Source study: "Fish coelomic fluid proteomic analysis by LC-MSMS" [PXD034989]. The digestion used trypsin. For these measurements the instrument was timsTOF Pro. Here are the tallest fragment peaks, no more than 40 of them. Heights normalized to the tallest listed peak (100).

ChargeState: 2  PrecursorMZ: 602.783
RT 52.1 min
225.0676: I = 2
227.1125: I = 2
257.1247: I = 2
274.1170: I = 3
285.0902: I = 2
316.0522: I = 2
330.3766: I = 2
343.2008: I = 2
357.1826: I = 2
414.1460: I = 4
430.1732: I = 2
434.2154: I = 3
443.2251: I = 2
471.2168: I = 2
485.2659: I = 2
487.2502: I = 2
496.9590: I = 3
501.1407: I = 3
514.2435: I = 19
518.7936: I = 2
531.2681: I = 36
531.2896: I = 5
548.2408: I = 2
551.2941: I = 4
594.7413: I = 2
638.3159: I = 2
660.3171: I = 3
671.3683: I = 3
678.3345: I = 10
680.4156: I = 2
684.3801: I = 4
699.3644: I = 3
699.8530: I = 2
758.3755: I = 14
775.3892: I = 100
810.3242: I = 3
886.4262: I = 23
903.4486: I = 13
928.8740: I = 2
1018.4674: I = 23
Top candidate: WDQPFPVC[+57.0215]R (0.99)
Modified residues: carbamidomethylation on C8; Monoisotopic mass: 1203.5495 Da; Backbone bonds with an ion: 6 of 8; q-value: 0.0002; Protein match: E-selectin-like (LOC109079627, A0A9Q9VPI6); Protein positions: 15-23; Residues whose order the peaks leave open: V7-R9
Fragment ions:
y3	434.2154
y4	531.2681
y5	678.3345
y6	775.3892
y7	903.4486
y8	1018.4674
b3	430.1732
y4-NH3	514.2435
y7-NH3	886.4262
a2	274.1170